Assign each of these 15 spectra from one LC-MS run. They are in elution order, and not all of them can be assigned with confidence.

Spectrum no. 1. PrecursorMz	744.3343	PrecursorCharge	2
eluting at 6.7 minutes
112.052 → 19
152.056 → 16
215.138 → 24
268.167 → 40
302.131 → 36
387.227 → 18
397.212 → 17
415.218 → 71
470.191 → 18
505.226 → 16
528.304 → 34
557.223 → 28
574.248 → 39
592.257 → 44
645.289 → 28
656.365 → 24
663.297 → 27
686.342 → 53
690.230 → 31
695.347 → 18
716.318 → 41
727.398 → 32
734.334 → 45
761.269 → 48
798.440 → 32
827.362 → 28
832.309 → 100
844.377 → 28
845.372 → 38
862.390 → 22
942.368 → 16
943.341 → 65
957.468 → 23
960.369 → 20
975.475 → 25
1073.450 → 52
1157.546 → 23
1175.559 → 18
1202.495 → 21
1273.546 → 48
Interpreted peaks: 832.31 = y8; 415.22 = b4; 943.34 = y9-NH3; 1073.45 = y10; 1273.55 = y12; 761.27 = y7; 734.33 = y8-H3PO4; 592.26 = y6-H3PO4; 268.17 = b3-H2O; 528.30 = b5; 727.40 = b7; 798.44 = b8; 690.23 = y6; 663.30 = y7-H3PO4; 975.48 = y10-H3PO4; 215.14 = b2; 656.37 = b6; 1157.55 = b12-NH3; 862.39 = y9-H3PO4; 1202.50 = y11; 960.37 = y9; 387.23 = a4; 1175.56 = y12-H3PO4; 695.35 = precursor-H3PO4^2; 397.21 = b4-H2O; 505.23 = y5-H3PO4; 942.37 = y9-H2O
Best hit: ITAELQAASSSDS[Phospho]K
Certainty: 85%
Other possibilities: ITAELQAASSS[Phospho]DSK (confidence 10%); ITAELQAASS[Phospho]SDSK (confidence 5%)
Formula: C57H99N16O28P | Monoisotopic mass: 1486.6552 Da | Mass error: -0.8 ppm | Cleavages seen: 7 of 13

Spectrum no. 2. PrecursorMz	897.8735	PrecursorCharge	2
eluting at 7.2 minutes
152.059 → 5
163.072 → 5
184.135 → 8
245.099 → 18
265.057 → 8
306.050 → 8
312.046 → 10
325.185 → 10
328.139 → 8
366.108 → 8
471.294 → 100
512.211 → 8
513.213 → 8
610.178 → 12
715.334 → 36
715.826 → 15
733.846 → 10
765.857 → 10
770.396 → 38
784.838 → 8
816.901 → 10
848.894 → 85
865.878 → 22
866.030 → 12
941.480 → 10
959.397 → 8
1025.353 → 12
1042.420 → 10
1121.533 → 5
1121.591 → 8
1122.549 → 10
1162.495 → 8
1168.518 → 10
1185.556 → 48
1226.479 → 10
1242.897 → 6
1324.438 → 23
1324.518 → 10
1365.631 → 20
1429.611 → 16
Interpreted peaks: 471.29 = y4; 848.89 = precursor-H3PO4^2; 1185.56 = y11; 770.40 = y7; 715.33 = y13^2; 1324.44 = b12; 865.88 = precursor-CH4SO^2; 245.10 = PM[Oxidation] internal; 1025.35 = b9; 765.86 = y14^2; 941.48 = y9; 1168.52 = y11-NH3; 1226.48 = b12-H3PO4; 265.06 = b2; 366.11 = b3; 512.21 = b5-H3PO4; 513.21 = PM[Oxidation]GNP internal
Best hit: S[Phospho]PTPM[Oxidation]PM[Oxidation]GNPSDPNLK
Certainty: 90%
Other possibilities: none in contention
Formula: C71H116N19O29PS2 | Monoisotopic mass: 1793.7365 Da | Mass error: -2.3 ppm | Cleavages seen: 6 of 15

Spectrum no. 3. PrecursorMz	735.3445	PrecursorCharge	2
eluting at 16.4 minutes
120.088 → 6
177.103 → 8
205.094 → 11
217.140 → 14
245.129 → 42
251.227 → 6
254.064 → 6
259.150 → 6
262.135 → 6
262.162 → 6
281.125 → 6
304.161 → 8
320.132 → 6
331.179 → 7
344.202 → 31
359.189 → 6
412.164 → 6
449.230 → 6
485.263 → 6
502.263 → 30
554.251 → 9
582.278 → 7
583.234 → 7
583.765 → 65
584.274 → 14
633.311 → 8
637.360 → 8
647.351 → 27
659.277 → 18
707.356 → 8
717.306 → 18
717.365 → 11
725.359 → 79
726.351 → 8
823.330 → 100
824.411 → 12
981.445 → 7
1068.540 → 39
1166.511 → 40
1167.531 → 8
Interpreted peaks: 823.33 = y7; 725.36 = y7-H3PO4; 583.77 = y10^2; 1166.51 = b11; 1068.54 = b11-H3PO4; 502.26 = y4; 647.35 = b6; 824.41 = y8-H3PO4; 205.09 = b2; 633.31 = y11^2; 177.10 = a2; 304.16 = b3; 726.35 = precursor-H2O^2; 412.16 = y7^2
Best hit: GFVPFVPGS[Phospho]PTER
Certainty: 98%
Other possibilities: none in contention
Formula: C65H97N16O21P | Monoisotopic mass: 1468.6752 Da | Mass error: -0.5 ppm | Cleavages seen: 5 of 12

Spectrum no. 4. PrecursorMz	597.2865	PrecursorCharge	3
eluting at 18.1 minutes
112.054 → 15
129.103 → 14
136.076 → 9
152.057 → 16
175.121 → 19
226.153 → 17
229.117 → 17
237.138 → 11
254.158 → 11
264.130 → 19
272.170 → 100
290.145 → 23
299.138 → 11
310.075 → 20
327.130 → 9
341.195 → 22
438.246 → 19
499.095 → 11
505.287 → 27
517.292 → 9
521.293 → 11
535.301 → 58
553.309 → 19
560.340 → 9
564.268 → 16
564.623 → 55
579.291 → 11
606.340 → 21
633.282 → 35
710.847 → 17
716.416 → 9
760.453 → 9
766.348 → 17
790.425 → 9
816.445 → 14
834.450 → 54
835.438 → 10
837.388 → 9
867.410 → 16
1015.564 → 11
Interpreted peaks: 272.17 = y2; 535.30 = b5-H2O; 564.62 = precursor-H3PO4^3; 834.45 = b8-H3PO4; 633.28 = y5; 341.20 = y3-H3PO4; 175.12 = y1; 553.31 = b5; 438.25 = y4-H3PO4; 226.15 = PK internal; 229.12 = b2; 710.85 = b13-H3PO4^2; 579.29 = b10^2; 760.45 = y7-H3PO4
Best hit: LDAPRPTT[Phospho]PKPPS[Phospho]PR
Certainty: 80%
Other possibilities: LDAPRPT[Phospho]TPKPPS[Phospho]PR (confidence 15%)

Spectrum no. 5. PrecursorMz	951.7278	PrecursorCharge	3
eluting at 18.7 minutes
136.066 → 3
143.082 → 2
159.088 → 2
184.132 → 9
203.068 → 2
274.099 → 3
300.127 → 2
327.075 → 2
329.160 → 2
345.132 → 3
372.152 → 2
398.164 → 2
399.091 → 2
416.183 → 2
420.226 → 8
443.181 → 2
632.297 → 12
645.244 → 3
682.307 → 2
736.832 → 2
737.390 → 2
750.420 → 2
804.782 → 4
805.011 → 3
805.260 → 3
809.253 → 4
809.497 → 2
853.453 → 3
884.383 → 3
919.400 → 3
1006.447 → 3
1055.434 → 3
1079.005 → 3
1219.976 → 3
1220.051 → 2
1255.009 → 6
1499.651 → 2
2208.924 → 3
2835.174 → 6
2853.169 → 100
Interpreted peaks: 2853.17 = precursor; 632.30 = y5; 420.23 = y3; 1255.01 = y22^2; 274.10 = b3; 2208.92 = y19; 645.24 = b7; 1006.45 = y18-H3PO4^2; 1055.43 = y18^2; 203.07 = b2; 372.15 = AAND internal; 398.16 = b5-H2O; 416.18 = b5
Best hit: SDAAANDVETSGEHNRPDTSS[Phospho]PDWSK
Certainty: 60%
Other possibilities: SDAAANDVETSGEHNRPDTS[Phospho]SPDWSK (confidence 15%); SDAAANDVETSGEHNRPDT[Phospho]SSPDWSK (confidence 5%); SDAAANDVETS[Phospho]GEHNRPDTSSPDWSK (confidence 5%); another sequence or form (confidence 15%)

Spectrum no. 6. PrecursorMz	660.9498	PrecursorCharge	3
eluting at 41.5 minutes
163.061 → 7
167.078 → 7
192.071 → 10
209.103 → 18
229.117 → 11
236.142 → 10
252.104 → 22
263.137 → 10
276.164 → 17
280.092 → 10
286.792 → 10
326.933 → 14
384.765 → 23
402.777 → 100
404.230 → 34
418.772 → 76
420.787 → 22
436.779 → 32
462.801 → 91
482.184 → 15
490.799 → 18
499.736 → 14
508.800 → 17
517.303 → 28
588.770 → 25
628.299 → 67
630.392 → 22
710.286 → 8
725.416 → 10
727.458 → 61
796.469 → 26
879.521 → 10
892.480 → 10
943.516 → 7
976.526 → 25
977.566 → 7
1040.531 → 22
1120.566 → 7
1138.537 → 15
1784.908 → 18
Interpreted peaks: 628.30 = precursor-H3PO4^3; 727.46 = y7; 404.23 = y4; 517.30 = y5; 796.47 = y8-H3PO4; 630.39 = y6; 209.10 = b2; 276.16 = y2; 1138.54 = y10; 943.52 = y9-H3PO4
Best hit: AHGTDPS[Phospho]PPM[Oxidation]S[Phospho]PILGATR
Certainty: 85%
Other possibilities: AHGT[Phospho]DPSPPM[Oxidation]S[Phospho]PILGATR (confidence 10%)
Formula: C77H127N23O32P2S | Monoisotopic mass: 1979.8213 Da | Mass error: +3.1 ppm | Cleavages seen: 7 of 17

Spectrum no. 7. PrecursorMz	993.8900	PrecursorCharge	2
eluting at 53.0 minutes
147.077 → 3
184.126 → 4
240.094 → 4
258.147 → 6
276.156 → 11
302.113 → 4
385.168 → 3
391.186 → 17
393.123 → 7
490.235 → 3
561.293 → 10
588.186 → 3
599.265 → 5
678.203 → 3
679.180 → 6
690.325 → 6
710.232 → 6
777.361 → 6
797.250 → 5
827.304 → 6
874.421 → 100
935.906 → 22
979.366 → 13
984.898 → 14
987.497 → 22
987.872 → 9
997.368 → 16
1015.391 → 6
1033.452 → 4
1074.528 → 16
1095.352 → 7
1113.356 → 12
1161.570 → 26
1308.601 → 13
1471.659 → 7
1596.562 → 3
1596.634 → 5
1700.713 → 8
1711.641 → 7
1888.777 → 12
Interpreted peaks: 874.42 = y8; 1161.57 = y11; 987.50 = y9; 391.19 = y3; 1074.53 = y10; 984.90 = precursor-H2O^2; 1308.60 = y12; 1113.36 = b9; 276.16 = y2; 561.29 = y5; 1700.71 = y15-H3PO4; 1711.64 = b15; 1471.66 = y13; 1095.35 = b9-H2O; 1015.39 = b9-H3PO4; 258.15 = y2-H2O; 679.18 = b5; 690.33 = y6; 777.36 = y7; 599.27 = PSEAVD internal
Best hit: STS[Phospho]C[Carbamidomethyl]YM[Oxidation]SSLPSEAVDEK
Certainty: 70%
Other possibilities: ST[Phospho]SC[Carbamidomethyl]YM[Oxidation]SSLPSEAVDEK (confidence 15%); S[Phospho]TSC[Carbamidomethyl]YM[Oxidation]SSLPSEAVDEK (confidence 15%)

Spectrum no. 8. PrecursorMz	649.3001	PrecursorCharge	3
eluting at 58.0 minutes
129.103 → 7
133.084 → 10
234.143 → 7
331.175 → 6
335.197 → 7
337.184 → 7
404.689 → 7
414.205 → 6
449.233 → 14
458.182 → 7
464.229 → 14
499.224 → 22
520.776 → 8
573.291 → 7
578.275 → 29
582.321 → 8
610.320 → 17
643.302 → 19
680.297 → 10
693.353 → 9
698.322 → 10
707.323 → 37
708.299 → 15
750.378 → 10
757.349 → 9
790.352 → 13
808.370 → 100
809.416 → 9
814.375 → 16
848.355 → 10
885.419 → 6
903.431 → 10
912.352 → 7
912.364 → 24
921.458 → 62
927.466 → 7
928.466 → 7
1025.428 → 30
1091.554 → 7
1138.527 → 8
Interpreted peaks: 808.37 = y7; 921.46 = y8; 707.32 = y6; 1025.43 = b9; 578.28 = y5; 643.30 = precursor-H2O^3; 610.32 = b6-H3PO4; 814.38 = b8-H3PO4; 708.30 = b6; 449.23 = y4; 464.23 = b9-H3PO4^2; 790.35 = y7-H2O; 848.36 = b15-NH3^2; 903.43 = y8-H2O; 757.35 = b7-H3PO4; 520.78 = b10-H3PO4^2; 1138.53 = b10; 234.14 = y2; 129.10 = y1-H2O; 335.20 = y3; 404.69 = y7^2; 912.35 = b8; 927.47 = b9-H3PO4; 928.47 = b9-H3PO4+i; 1091.55 = y10; 414.21 = b4-H3PO4
Best hit: TKDS[Phospho]PVM[Oxidation]GLLTEENTSK
Certainty: 80%
Other possibilities: T[Phospho]KDSPVM[Oxidation]GLLTEENTSK (confidence 15%)

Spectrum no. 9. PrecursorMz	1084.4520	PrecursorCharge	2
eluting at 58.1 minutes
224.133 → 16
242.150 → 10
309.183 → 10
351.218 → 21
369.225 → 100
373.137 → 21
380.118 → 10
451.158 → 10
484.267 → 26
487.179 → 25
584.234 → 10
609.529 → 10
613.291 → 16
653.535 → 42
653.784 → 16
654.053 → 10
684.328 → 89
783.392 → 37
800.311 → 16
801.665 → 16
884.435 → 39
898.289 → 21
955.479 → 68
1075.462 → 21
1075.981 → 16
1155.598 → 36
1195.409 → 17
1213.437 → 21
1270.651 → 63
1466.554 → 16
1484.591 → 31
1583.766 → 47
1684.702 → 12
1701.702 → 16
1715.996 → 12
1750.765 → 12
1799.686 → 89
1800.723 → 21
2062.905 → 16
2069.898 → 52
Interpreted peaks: 369.23 = y3; 684.33 = y6; 1799.69 = b17; 955.48 = y9; 1270.65 = y12; 1583.77 = y15; 884.44 = y8; 783.39 = y7; 1155.60 = y11; 1484.59 = b14; 487.18 = b5-H3PO4; 898.29 = b8; 1075.46 = precursor-H2O^2; 1213.44 = b11; 1195.41 = b11-H2O; 613.29 = y5; 800.31 = b8-H3PO4; 1466.55 = b14-H2O; 1701.70 = b17-H3PO4; 1750.77 = y16; 584.23 = b6-H3PO4
Best hit: SESNS[Phospho]PSEDTVATVAEDPPR
Certainty: 60%
Other possibilities: S[Phospho]ESNSPSEDTVATVAEDPPR (confidence 30%)

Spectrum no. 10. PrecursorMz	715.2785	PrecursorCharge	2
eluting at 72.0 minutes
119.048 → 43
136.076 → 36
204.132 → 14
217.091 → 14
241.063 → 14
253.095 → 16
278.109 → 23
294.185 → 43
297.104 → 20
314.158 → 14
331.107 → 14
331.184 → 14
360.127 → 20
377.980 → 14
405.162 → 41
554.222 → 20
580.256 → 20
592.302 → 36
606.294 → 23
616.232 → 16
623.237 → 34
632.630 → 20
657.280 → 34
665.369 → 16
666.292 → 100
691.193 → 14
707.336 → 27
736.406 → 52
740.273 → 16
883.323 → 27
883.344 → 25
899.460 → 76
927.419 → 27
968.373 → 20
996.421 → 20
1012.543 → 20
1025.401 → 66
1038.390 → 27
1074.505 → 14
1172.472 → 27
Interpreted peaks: 666.29 = precursor-H3PO4^2; 1025.40 = y8; 294.19 = y2; 405.16 = b3; 136.08 = immonium Y; 707.34 = y6-H3PO4; 927.42 = y8-H3PO4; 1038.39 = b9-H3PO4; 1172.47 = y9; 968.37 = y7; 740.27 = b6; 1074.51 = y9-H3PO4
Best hit: C[Carbamidomethyl]PFGYDSQT[Phospho]FK
Certainty: 60%
Other possibilities: C[Carbamidomethyl]PFGYDS[Phospho]QTFK (confidence 40%)

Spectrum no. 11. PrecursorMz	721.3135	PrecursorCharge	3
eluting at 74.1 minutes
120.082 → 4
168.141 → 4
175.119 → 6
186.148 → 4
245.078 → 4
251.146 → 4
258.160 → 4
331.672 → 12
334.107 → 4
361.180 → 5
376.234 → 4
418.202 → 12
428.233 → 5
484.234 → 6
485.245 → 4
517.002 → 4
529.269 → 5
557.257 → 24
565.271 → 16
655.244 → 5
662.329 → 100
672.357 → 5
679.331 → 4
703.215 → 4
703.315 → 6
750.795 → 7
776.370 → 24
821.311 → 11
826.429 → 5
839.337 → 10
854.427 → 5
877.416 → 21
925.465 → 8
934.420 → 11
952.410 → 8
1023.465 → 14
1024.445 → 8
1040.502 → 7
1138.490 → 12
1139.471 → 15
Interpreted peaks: 662.33 = y6; 557.26 = b5-H3PO4; 776.37 = y7; 877.42 = y8; 565.27 = y5; 1139.47 = y10; 1023.47 = b9; 418.20 = y4; 1138.49 = b10; 331.67 = y6^2; 934.42 = b8-H2O; 821.31 = b7-H2O; 839.34 = b7; 952.41 = b8; 1024.45 = y9; 925.47 = b9-H3PO4; 750.80 = b13^2; 1040.50 = b10-H3PO4; 175.12 = y1; 361.18 = y3; 428.23 = b4-H3PO4; 655.24 = b5; 854.43 = b8-H3PO4; 334.11 = ADM[Oxidation] internal; 120.08 = immonium F; 258.16 = b2
Best hit: RTTS[Phospho]EPSLADM[Oxidation]TNPFGGER
Certainty: 50%
Other possibilities: RTT[Phospho]SEPSLADM[Oxidation]TNPFGGER (confidence 35%); RT[Phospho]TSEPSLADM[Oxidation]TNPFGGER (confidence 15%)

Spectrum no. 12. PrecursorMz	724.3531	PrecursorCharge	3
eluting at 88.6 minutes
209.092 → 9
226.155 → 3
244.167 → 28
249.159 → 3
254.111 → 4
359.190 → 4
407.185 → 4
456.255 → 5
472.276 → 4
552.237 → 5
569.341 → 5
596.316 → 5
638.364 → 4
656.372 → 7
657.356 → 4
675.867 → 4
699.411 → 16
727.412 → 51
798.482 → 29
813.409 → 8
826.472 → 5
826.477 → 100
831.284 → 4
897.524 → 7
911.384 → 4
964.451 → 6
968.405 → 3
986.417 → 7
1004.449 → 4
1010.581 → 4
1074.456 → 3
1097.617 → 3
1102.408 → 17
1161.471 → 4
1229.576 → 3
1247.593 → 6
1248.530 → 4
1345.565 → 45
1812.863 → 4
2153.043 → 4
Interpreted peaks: 826.48 = b8; 727.41 = b7; 1345.57 = y12; 798.48 = a8; 244.17 = y2; 699.41 = a7; 813.41 = y8-H3PO4; 656.37 = b6; 964.45 = b18^2; 1247.59 = y12-H3PO4; 456.26 = b4; 569.34 = b5; 657.36 = y6; 911.38 = y8; 1812.86 = b17; 359.19 = y3; 1004.45 = b19-NH3^2; 1248.53 = y11; 472.28 = y4; 1161.47 = y10; 1010.58 = b10; 638.36 = b6-H2O; 226.16 = y2-H2O; 1074.46 = y9; 1097.62 = b11
Best hit: GRLELSAVPSSYS[Phospho]SGQLDPK
Certainty: 55%
Other possibilities: GRLELSAVPSSYSS[Phospho]GQLDPK (confidence 45%)

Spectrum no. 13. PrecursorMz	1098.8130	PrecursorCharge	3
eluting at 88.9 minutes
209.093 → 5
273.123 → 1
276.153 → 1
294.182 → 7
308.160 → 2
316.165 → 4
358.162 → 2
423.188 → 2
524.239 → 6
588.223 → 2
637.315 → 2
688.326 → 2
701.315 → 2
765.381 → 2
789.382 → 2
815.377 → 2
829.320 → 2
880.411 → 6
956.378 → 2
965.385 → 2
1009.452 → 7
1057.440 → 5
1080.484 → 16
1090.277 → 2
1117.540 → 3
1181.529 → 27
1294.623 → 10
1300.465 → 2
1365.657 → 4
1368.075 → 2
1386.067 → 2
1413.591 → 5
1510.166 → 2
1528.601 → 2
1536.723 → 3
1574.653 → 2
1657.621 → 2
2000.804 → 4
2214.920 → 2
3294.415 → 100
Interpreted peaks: 3294.42 = precursor; 1181.53 = y10; 1080.48 = y9; 1294.62 = y11; 1009.45 = y8; 524.24 = y4; 880.41 = y7; 1413.59 = b12; 1057.44 = b19^2; 2000.80 = b18; 1365.66 = y12; 1117.54 = y10-CH4SO; 1536.72 = y14; 965.39 = b17^2; 1528.60 = b13; 765.38 = y6; 358.16 = b3; 423.19 = y3; 956.38 = b8; 1657.62 = b14; 637.32 = y5; 1386.07 = b25^2; 2214.92 = b20; 688.33 = b6; 829.32 = b14^2; 1368.08 = y24^2; 1574.65 = b28^2; 276.15 = y2
Best hit: IDESDKTS[Phospho]TENIDETGNALTAEDQLTM[Oxidation]EK
Certainty: 40%
Other possibilities: IDESDKT[Phospho]STENIDETGNALTAEDQLTM[Oxidation]EK (confidence 25%); IDESDKTST[Phospho]ENIDETGNALTAEDQLTM[Oxidation]EK (confidence 20%); IDES[Phospho]DKTSTENIDETGNALTAEDQLTM[Oxidation]EK (confidence 10%)

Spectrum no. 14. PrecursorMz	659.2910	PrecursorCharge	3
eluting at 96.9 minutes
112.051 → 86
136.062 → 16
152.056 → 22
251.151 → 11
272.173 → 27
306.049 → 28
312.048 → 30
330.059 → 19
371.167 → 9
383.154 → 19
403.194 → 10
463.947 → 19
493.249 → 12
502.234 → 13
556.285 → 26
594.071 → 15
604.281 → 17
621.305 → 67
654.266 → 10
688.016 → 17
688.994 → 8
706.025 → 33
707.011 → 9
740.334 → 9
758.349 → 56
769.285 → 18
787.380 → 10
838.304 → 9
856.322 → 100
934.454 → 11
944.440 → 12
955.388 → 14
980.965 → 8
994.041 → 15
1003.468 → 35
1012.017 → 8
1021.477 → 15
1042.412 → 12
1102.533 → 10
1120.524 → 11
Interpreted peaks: 856.32 = y7; 621.31 = b5; 758.35 = y7-H3PO4; 1003.47 = b9-H2O; 272.17 = y2; 556.29 = y5-H3PO4; 769.29 = y6; 604.28 = b11^2; 1021.48 = b9; 955.39 = y8; 502.23 = b9-H2O^2; 1042.41 = y9; 944.44 = y9-H3PO4; 493.25 = b4; 934.45 = b8; 1120.52 = b10; 251.15 = b2; 1102.53 = b10-H2O; 403.19 = b7^2; 654.27 = y5; 787.38 = b7-H2O; 371.17 = NQQ internal; 838.30 = y7-H2O
Best hit: HLNQQPSESVSDSQS[Phospho]PR
Certainty: 90%
Other possibilities: HLNQQPSESVSDS[Phospho]QSPR (confidence 10%)
Formula: C76H123N26O34P | Monoisotopic mass: 1974.8433 Da | Mass error: +4.0 ppm | Cleavages seen: 10 of 16

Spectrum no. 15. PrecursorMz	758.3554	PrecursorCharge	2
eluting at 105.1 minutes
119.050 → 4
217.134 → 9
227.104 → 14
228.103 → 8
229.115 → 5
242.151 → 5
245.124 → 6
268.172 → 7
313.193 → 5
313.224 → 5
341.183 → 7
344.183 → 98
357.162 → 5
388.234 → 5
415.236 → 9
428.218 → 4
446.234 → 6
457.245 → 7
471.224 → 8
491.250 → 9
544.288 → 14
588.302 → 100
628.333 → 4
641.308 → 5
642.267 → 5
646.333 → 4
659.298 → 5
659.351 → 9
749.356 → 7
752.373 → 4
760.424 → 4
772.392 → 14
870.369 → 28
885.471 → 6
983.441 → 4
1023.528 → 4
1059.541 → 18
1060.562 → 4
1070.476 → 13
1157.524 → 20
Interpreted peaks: 870.37 = y7; 1157.52 = y10; 1059.54 = y10-H3PO4; 772.39 = y7-H3PO4; 544.29 = y5-H3PO4; 1070.48 = y9; 749.36 = precursor-H2O^2; 341.18 = b4-H2O; 457.25 = y4-H3PO4; 885.47 = y8-H3PO4; 388.23 = y3; 659.30 = y6-H3PO4; 642.27 = y5; 628.33 = b7-H2O; 428.22 = b5-H2O; 646.33 = b7; 983.44 = y8
Best hit: ASSISSLLDSS[Phospho]VNR
Certainty: 80%
Other possibilities: ASSISSLLDS[Phospho]SVNR (confidence 20%)

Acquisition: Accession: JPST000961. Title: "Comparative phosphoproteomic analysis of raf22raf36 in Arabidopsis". The sample under study is from Arabidopsis thaliana. Phosphopeptide-enriched protein digests from Arabidopsis plants analysed by LC-MS/MS on a TripleTOF 5600. Enzymatic digestion was performed using trypsin. Measured on TripleTOF 5600.